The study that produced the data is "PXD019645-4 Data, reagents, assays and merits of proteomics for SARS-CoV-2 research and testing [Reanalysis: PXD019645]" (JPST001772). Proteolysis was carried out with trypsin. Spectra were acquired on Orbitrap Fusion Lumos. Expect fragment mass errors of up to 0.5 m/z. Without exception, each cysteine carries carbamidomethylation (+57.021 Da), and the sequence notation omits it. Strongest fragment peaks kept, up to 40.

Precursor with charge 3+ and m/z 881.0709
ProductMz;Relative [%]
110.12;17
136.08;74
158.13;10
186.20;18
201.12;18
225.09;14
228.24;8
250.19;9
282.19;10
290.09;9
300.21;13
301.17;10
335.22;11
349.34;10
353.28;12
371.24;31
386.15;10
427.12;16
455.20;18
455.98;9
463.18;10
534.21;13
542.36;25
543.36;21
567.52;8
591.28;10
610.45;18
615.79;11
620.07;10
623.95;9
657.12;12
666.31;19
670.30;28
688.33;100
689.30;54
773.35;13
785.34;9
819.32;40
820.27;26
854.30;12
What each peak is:
ion	m/z
y3 +HSK	371.24
y3^2+	186.20
y4 +Y	534.21
y5 +G	591.28
y6 +P	688.33
y7 +M	819.32
b2 +LS	201.12
b3 +V	300.21
b6 +QTH	666.31
b8 +ST	854.30
b14^2+	773.35
y6-H2O	670.30
b3-H2O	282.19
imm H	110.12
imm Y	136.08
y6 isotope	689.30
y7 isotope	820.27
Candidate sequences:
1. LSVQTHSTDDYINANYMPGYHSK	99%
Elemental formula: C115H169N31O39S
Monoisotopic mass: 2640.1915 Da
Bonds covered: 10 of 22
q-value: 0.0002